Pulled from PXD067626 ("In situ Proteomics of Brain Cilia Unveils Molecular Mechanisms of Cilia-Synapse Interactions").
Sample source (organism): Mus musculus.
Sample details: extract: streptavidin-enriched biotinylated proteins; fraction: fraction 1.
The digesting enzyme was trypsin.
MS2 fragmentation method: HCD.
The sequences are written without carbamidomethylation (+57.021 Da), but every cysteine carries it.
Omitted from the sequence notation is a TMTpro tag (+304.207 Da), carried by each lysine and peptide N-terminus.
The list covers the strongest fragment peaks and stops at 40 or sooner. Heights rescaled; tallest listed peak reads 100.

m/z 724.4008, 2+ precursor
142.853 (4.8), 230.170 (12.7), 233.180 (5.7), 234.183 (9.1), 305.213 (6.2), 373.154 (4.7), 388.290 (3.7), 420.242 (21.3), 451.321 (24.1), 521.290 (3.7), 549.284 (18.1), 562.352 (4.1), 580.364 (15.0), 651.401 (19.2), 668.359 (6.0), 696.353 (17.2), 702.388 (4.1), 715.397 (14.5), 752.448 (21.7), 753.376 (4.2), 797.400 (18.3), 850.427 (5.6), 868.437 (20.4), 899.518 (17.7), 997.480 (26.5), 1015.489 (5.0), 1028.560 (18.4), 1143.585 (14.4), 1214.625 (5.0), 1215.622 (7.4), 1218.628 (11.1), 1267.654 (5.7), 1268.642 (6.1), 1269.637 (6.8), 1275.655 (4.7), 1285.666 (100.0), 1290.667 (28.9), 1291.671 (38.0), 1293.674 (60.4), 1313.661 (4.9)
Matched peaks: 997.480 [b6+], 451.321 [y1+], 752.448 [y4+], 420.242 [b1+], 868.437 [b5+], 651.401 [y3+], 1028.560 [y6+], 797.400 [b4+], 549.284 [b2+], 899.518 [y5+], 696.353 [b3+], 580.364 [y2+], 715.397 [precursor-H2O++], 305.213 [cleaved tag], 668.359 [a3+], 850.427 [b5-H2O+], 562.352 [y2-H2O+], 521.290 [a2+]
Interpretation: DEFTAEK (0.99)
Modified residues: only the fixed ones
Formula: C52[13C]14H104N10[15N]4O21
Theoretical neutral mass: 1446.7852 Da
Error: +1.3 ppm
Bond coverage: 6 of 6
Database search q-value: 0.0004
From protein: Microtubule-associated protein 2 (Map2, P20357)
Species: Mus musculus
Measured neutral mass: 1446.787 Da
Order taken from the database: none